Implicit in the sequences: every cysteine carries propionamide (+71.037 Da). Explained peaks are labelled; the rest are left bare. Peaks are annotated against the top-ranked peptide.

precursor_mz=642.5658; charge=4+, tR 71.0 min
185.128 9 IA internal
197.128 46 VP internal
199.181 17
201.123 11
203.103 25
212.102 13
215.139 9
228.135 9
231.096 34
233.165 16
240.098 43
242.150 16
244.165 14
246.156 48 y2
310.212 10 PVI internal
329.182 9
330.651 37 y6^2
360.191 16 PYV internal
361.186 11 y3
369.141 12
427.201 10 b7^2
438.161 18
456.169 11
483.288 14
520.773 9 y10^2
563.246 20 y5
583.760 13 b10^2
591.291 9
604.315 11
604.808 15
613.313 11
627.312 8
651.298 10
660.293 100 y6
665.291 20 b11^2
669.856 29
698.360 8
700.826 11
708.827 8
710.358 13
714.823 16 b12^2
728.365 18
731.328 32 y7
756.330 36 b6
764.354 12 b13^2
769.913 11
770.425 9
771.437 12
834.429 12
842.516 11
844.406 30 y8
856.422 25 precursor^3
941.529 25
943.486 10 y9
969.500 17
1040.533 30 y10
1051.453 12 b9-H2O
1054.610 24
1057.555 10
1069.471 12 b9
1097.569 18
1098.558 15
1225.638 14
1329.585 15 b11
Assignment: FNDEHIPESPYVVPVIAPSDDAR [confident]
Modified residues: none | Molecular formula: C115H171N29O38 | Theoretical neutral mass: 2566.2340 Da | Bond coverage: 14 of 22 | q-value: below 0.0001 | Protein: Filamin B (FLNB, E1BKX7) | Order not shown by the fragments: F1-I6, E8-S9, S19-D20, A22-R23

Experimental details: Taxon: Bos taurus. Sample conditions: strain: German Holstein; material: kidney cortex and medulla; medium: total mixed ration, 15% crude protein. Enzyme: trypsin. The measurements were made on Q Exactive HF.